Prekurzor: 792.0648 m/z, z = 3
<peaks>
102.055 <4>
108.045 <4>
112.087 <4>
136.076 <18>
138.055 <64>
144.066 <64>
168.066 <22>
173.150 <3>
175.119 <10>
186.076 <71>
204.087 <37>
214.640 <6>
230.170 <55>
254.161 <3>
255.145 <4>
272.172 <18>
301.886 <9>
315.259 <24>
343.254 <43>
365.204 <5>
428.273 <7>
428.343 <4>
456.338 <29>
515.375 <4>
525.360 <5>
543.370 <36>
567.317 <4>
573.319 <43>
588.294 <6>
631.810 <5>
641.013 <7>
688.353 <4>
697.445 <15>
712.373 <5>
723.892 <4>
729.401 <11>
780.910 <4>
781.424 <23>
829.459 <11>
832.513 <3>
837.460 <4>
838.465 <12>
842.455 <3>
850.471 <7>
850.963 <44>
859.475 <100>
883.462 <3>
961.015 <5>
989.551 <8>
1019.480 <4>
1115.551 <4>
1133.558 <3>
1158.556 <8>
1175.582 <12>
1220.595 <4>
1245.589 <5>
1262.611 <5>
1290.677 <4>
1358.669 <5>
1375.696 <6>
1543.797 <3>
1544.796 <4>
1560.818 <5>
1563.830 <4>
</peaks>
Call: [+229.1629]-ILSPGYEATERPR, carrying O-linked sugar of composition HexNAc1Hex1NeuAc1 (+656.228 Da) at an undetermined site - 90%
Measured neutral mass: 2373.173 Da
Peaks accounted for:
ion	m/z
Y0++	859.475
HexNAc-H2O oxonium	186.076
HexNAc fragment oxonium	138.055
HexNAc fragment oxonium	144.066
tag ion	230.170
Y0+++	573.319
b1+	343.254
HexNAc oxonium	204.087
b3+	543.370
b2+	456.338
a1+	315.259
HexNAc-2H2O oxonium	168.066
imm Y	136.076
y2+	272.172
b5+	697.445
y10+	1175.582
y6+	729.401
y1+	175.119
b7+	989.551
y10-NH3+	1158.556
Y1+++	641.013
y3+	428.273
y12+	1375.696
y3++	214.640
y10++	588.294
y6-NH3+	712.373
y11+	1262.611
y12-NH3+	1358.669
y6++	365.204
y11-NH3+	1245.589
y11++	631.810
Y1++	961.015
b3-H2O+	525.360
a2+	428.343
a3+	515.375
b10+	1290.677
b11++	723.892
imm R-NH3	112.087
y2-NH3+	255.145
y12++	688.353
imm E	102.055
y2-H2O+	254.161

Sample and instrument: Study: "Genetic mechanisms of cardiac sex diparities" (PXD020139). Source organism: Mus musculus. Sample conditions: material: heart; mixed conditions: sexes and strains or genotypes in one TMT set; fraction: 3. Digested with trypsin. Mass spectrometer: Q Exactive HF. Fragmentation method: HCD.